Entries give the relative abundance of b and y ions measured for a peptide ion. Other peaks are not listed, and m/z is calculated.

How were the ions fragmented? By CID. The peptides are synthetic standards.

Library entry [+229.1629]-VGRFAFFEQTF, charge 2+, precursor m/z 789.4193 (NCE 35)
542.36:29 b3
592.33:64 b8^2+
656.36:100 b9^2+
689.43:7 b4
706.88:93 b10^2+
760.47:14 b5
907.54:14 b6
1054.60:7 b7
1183.65:21 b8
1249.60:7 y10
1311.70:7 b9

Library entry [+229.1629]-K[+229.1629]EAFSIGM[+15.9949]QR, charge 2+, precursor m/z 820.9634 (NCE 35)
303.18:6 y2
507.23:21 y4
511.31:9 b5^2+
567.85:12 b6^2+
587.43:56 b1
596.36:6 b7^2+
620.32:15 y5
669.88:15 b8^2+
707.35:18 y6
716.47:100 b2
733.91:38 b9^2+
787.51:32 b3
854.42:12 y7
925.46:62 y8
934.58:35 b4
1021.61:24 b5
1054.50:32 y9
1134.69:35 b6
1191.71:9 b7
1338.75:9 b8
1466.81:32 b9

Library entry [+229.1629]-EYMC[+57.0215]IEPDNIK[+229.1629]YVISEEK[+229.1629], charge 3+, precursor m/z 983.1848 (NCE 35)
359.21:8 b1
376.28:16 y1
505.32:11 y2
522.28:12 b2
634.36:8 y3
653.32:11 b3
721.39:24 y4
727.44:10 y8^2+
783.98:8 y9^2+
813.35:16 b4
834.48:27 y5
841.00:57 y10^2+
898.51:5 y11^2+
926.43:50 b5
933.55:36 y6
947.04:100 y12^2+
1008.00:27 b12^2+
1011.56:9 y13^2+
1055.47:48 b6
1057.54:40 b13^2+
1068.10:6 y14^2+
1096.61:20 y7
1114.08:31 b14^2+
1148.12:11 y15^2+
1152.53:2 b7
1157.60:7 b15^2+
1213.64:14 y16^2+
1222.12:3 b16^2+
1267.55:31 b8
1286.64:13 b17^2+
1295.17:24 y17^2+
1381.60:4 b9
1453.87:3 y8
1494.68:4 b10
1680.99:1 y10
1893.07:1 y12

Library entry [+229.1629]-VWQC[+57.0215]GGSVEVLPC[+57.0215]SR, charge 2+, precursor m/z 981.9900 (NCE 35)
329.24:28 b1
422.18:2 y3
430.72:1 y7^2+
480.25:2 y8^2+
515.32:28 b2
519.23:94 y4
523.77:6 y9^2+
552.28:3 y10^2+
580.79:2 y11^2+
632.32:46 y5
643.38:38 b3
660.81:8 y12^2+
724.83:5 y13^2+
731.39:42 y6
803.41:25 b4
817.87:15 y14^2+
860.43:31 y7
917.45:29 b6
959.50:41 y8
1004.48:16 b7
1046.53:12 y9
1103.55:30 y10
1160.57:36 y11
1232.59:55 b9
1320.60:50 y12
1331.66:53 b10
1444.75:100 b11
1448.66:27 y13
1541.80:1 b12
1634.74:63 y14
1701.83:2 b13
1788.86:11 b14

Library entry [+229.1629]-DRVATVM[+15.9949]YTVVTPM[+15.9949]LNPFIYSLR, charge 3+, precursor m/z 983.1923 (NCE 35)
345.20:2 b1
375.24:4 y3
399.73:2 y6^2+
448.26:8 y7^2+
509.78:4 b7^2+
538.30:14 y4
561.82:18 y9^2+
591.31:6 b8^2+
600.37:8 b3
635.34:4 y10^2+
641.84:33 b9^2+
651.38:12 y5
671.40:4 b4
683.86:37 y11^2+
691.37:69 b10^2+
734.39:18 y12^2+
740.91:65 b11^2+
772.45:4 b5
783.92:4 y13^2+
791.43:75 b12^2+
798.45:8 y6
833.46:4 y14^2+
839.96:6 b13^2+
871.52:12 b6
883.98:6 y15^2+
895.50:51 y7
913.47:20 b14^2+
965.51:39 y16^2+
970.02:10 b15^2+
1009.55:24 y8
1018.56:10 b7
1027.04:16 b16^2+
1039.03:2 y17^2+
1075.56:2 b17^2+
1088.56:2 y18^2+
1122.63:16 y9
1149.10:6 b18^2+
1174.61:6 y20^2+
1181.62:4 b8
1205.64:18 b19^2+
1224.14:4 y21^2+
1269.67:6 y10
1282.67:4 b9
1287.17:10 b20^2+
1302.19:4 y22^2+
1330.69:2 b21^2+
1366.72:100 y11
1381.73:12 b10
1387.23:4 b22^2+
1467.77:39 y12
1480.80:16 b11
1566.83:16 y13
1581.85:24 b12
1665.90:4 y14

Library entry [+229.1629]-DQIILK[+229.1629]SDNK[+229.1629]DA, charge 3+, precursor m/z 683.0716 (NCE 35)
345.20:100 b1
473.26:55 b2
562.34:18 y3
585.39:100 b6^2+
586.34:64 b3
618.35:36 y7^2+
628.90:36 b7^2+
674.90:27 y8^2+
676.38:73 y4
686.42:55 b8^2+
699.42:45 b4
731.44:64 y9^2+
743.44:27 b9^2+
787.98:36 y10^2+
791.41:18 y5
812.51:36 b5
852.01:100 y11^2+
878.44:64 y6

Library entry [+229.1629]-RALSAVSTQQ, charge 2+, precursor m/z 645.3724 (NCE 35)
275.14:3 y2
364.73:2 b5^2+
376.18:4 y3
386.27:4 b1
414.27:11 b6^2+
457.31:11 b2
463.21:6 y4
508.31:13 b8^2+
562.28:3 y5
570.39:8 b3
572.34:100 b9^2+
633.32:2 y6
657.42:3 b4
720.35:1 y7
728.46:10 b5
827.53:34 b6
914.56:13 b7
1015.61:13 b8
1143.67:17 b9

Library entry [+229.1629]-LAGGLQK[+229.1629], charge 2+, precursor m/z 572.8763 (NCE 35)
343.25:59 b1
376.28:37 y1
401.75:1 y6^2+
414.29:44 b2
471.31:18 b3
504.33:26 y2
528.33:30 b4
617.42:10 y3
641.42:22 b5
674.44:20 y4
731.46:67 y5
769.48:28 b6
802.50:100 y6

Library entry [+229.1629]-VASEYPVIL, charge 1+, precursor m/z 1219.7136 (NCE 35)
400.28:5 b2
441.31:1 y4
487.31:7 b3
604.37:1 y5
616.35:48 b4
779.41:96 b5
876.47:9 b6
975.53:49 b7
1088.62:100 b8

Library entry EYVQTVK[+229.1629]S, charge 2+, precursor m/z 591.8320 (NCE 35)
293.11:8 b2
392.18:7 b3
396.24:8 y5^2+
445.78:10 y6^2+
463.31:100 y2
520.24:14 b4
527.31:2 y7^2+
539.31:40 b7^2+
562.38:29 y3
621.29:8 b5
663.42:33 y4
720.36:23 b6
791.48:22 y5
890.55:6 y6

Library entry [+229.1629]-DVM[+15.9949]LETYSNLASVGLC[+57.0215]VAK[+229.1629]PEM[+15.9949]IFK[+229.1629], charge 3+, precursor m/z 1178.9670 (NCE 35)
376.28:9 y1
833.43:9 b5
905.52:9 y11^2+
934.48:27 b6
1009.56:55 y6
1062.60:9 y15^2+
1097.54:18 b7
1219.68:18 y18^2+
1263.67:100 b19^2+
1351.74:18 y20^2+
1366.82:9 y7
1376.72:9 b21^2+
1416.26:9 y21^2+
1437.85:18 y8
1472.80:9 y22^2+
1482.73:18 b11
1546.32:9 y23^2+
1580.31:9 b24^2+
1696.95:9 y10
1867.06:9 y12

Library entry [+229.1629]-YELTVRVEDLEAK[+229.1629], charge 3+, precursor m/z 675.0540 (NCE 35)
345.22:1 y4^2+
376.28:12 y1
393.23:2 b1
447.31:22 y2
496.29:15 b6^2+
522.28:8 b2
545.83:3 b7^2+
576.36:11 y3
594.84:2 y8^2+
610.35:27 b8^2+
635.36:3 b3
644.38:8 y9^2+
667.86:100 b9^2+
689.44:58 y4
694.90:2 y10^2+
724.40:4 b10^2+
736.41:4 b4
751.44:13 y11^2+
788.92:8 b11^2+
804.47:13 y5
835.48:5 b5
933.51:63 y6
1032.58:3 y7
1334.72:1 b9